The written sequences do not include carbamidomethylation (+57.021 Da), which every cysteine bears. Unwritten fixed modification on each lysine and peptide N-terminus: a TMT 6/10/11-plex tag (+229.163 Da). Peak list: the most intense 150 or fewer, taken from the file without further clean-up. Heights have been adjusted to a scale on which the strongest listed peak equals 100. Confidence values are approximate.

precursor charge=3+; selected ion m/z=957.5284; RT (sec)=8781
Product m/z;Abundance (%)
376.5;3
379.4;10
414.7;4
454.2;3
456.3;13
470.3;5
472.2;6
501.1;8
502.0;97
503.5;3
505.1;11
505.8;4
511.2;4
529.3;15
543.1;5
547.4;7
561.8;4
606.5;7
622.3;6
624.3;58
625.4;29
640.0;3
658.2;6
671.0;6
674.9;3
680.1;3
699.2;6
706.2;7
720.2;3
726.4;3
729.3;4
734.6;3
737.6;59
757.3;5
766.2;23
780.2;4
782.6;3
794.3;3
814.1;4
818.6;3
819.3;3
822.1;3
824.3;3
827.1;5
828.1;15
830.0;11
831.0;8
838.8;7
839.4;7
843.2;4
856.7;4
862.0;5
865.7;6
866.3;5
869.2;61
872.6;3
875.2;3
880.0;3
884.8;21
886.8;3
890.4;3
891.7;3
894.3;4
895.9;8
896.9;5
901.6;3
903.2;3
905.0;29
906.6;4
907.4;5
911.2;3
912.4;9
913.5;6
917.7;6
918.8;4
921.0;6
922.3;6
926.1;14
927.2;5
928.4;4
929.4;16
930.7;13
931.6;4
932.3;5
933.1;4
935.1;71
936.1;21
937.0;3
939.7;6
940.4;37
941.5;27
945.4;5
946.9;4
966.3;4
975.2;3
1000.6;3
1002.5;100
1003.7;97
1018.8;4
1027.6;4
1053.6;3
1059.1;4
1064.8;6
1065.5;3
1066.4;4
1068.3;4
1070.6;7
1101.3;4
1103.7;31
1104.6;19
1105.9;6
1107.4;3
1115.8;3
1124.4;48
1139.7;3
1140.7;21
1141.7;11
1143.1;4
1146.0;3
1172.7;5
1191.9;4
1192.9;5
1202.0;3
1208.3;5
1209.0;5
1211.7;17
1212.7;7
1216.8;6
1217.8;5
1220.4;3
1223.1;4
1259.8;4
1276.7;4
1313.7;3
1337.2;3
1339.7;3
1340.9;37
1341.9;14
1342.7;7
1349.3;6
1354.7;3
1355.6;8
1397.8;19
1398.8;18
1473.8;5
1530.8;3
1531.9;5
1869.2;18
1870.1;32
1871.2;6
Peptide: GVDPQTISLAEGPCLTPPALPAPLAR
Reliability: almost certain
Modifications: only the fixed ones; Calculated mass: 2869.5575 Da; Cleavages seen: 12 of 25; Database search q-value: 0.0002; Protein match: KIF-binding protein (PAPYR_7300, A0ABQ8UHD1); Residues: 299-324; Taxon: Paratrimastix pyriformis; Neutral mass: 2869.563 Da; Stretches of unproven order: G1-Q5, T6-I7, P13-C14, P17-L20, P21-A22, P23-R26
Annotated peaks:
ion	m/z
y10	1002.5
y10²⁺	502.0
b16²⁺	935.1
y7 or y14²⁺	737.6
y6	624.3
b20²⁺	1124.4
b11	1340.9
b7	940.4
y11	1103.7
y6+i	625.4
b7+i	941.5
y15²⁺	766.2
b15²⁺	884.8
b9	1140.7
b12	1397.8
y11+i	1104.6
b16	1869.2
b12+i	1398.8
b10	1211.7
b14²⁺	828.1
b11+i	1341.9
b16-H2O²⁺	926.1
y4	456.3
b9+i	1141.7
a7	912.4
b10+i	1212.7
y12	1216.8
y14	1473.8
y12+i	1217.8
b8	1027.6
b5	726.4
y15	1530.8

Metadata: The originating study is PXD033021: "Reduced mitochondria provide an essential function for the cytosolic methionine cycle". Taxonomy: Paratrimastix pyriformis. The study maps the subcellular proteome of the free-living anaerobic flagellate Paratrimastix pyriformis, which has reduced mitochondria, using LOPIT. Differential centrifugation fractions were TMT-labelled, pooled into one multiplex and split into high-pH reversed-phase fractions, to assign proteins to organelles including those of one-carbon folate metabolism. The sample: material: cells; tmt channels: differential centrifugation subcellular fractions (LOPIT). Cleavage enzyme: trypsin. Fragmentation by CID; spectra measured on Orbitrap Fusion. Fragment masses are of low resolution, good to about 0.5 m/z.